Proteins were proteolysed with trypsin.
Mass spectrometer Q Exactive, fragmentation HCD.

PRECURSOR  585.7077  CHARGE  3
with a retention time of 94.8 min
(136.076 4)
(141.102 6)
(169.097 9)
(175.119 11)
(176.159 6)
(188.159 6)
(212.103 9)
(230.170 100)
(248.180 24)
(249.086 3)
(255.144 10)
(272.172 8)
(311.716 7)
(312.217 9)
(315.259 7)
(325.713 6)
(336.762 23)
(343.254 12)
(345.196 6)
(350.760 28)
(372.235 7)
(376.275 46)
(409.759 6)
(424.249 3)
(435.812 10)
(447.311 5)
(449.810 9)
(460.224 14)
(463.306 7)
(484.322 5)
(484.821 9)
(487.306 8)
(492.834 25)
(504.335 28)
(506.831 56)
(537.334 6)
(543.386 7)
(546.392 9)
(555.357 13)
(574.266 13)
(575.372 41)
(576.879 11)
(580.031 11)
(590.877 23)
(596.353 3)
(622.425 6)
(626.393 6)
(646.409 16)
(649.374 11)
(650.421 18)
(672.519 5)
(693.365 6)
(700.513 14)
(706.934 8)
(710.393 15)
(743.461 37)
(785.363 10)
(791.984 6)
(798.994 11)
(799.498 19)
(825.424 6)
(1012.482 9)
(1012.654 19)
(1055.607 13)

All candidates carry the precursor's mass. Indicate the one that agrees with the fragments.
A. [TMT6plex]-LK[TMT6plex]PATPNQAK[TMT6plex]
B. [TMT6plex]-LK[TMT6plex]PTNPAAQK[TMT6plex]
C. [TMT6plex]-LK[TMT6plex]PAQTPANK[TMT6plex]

B, namely [TMT6plex]-LK[TMT6plex]PTNPAAQK[TMT6plex]. Count of matched b and y ions: 9 for A, 17 for B and 6 for C.

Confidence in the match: 99%
Ion assignments:
  230.170 whole tag
  506.831 b5++
  376.275 y1
  575.372 y3
  743.461 y5
  350.760 b2++
  504.335 y2
  590.877 b7++
  1012.654 b5
  646.409 y4
  700.513 b2
  1055.607 y8
  555.357 b6++
  343.254 b1
  580.031 p-NH3+++
  212.103 internal NP
  169.097 internal PA
  449.810 b4++
  706.934 y9++
  487.306 y2-NH3
  372.235 y5++
  315.259 a1
  626.393 b8++
  141.102 internal PA-CO
  672.519 a2